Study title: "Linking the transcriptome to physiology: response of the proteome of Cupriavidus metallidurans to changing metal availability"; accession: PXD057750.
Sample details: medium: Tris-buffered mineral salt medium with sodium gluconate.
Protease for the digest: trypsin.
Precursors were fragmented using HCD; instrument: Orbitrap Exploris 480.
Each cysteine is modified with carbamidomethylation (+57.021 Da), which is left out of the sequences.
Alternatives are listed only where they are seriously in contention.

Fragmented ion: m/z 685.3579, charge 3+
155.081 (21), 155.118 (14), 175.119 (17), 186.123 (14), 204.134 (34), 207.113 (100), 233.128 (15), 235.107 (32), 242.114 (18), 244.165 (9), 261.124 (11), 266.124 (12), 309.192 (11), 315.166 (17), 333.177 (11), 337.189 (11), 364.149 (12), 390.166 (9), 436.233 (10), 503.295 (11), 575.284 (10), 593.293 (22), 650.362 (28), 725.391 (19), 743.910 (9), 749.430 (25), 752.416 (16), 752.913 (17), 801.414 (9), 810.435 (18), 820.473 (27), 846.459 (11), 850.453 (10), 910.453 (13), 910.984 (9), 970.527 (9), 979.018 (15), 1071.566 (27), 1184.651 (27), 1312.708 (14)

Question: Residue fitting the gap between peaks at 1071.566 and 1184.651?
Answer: The two peaks differ by 113.085; this matches leucine or isoleucine (L/I), residue mass 113.084.

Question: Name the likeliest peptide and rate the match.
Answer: SFEAGIHQLGGHAVFLNTR (high)

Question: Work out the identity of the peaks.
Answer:
y1: 175.119
a2: 207.113
b2: 235.107
int HQ: 266.124
b3: 364.149
y4: 503.295
y5: 650.362
y13++: 725.391
y6: 749.430
y15++: 810.435
y7: 820.473
y10: 1071.566
y11: 1184.651
y12: 1312.708

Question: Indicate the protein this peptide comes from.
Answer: Ornithine carbamoyltransferase (argF, Q1LJA1), residues 62 to 80.

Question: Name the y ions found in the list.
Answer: y1, y4, y5, y6, y7, y10, y11, y12, y13 and y15.